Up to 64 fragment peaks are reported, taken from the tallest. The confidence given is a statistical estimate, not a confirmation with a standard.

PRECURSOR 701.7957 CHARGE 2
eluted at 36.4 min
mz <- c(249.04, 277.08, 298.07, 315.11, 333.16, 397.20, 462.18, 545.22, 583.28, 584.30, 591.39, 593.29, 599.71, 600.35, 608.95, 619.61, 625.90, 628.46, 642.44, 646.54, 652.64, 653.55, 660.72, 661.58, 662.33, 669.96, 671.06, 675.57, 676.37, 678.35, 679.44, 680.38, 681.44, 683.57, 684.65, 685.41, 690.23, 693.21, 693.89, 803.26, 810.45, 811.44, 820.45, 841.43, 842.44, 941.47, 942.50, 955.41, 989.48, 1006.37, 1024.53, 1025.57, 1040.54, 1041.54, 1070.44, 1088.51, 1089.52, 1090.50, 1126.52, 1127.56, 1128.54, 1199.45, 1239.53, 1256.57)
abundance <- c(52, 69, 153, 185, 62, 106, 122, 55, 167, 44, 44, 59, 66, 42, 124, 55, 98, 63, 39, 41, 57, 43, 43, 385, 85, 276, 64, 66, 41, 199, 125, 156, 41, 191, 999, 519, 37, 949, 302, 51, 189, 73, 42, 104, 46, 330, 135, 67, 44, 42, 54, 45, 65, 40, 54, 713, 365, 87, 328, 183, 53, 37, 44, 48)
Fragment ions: 693.21 = precursor-H2O^2, 941.47 = b8, 1126.52 = y9, 678.35 = y5, 1127.56 = y9 M+1, 942.50 = b8 M+1, 462.18 = y3, 841.43 = y6, 277.08 = b2, 955.41 = y7, 628.46 = y10^2, 333.16 = y2, 545.22 = b5-NH3, 1070.44 = b9, 1256.57 = b10, 842.44 = y6 M+1, 591.39 = y4, 1239.53 = b10-NH3
Likeliest peptide: FEGNNYSEEWK (confidence 99%)
Mass error: -4.9 ppm
Intensity explained: 31%
Bond coverage: 9 of 10

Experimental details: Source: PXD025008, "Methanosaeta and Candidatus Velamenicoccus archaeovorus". Digestion: trypsin. Instrument: LTQ Orbitrap Velos; fragmentation: CID. Fragment m/z values are accurate only to about 0.5.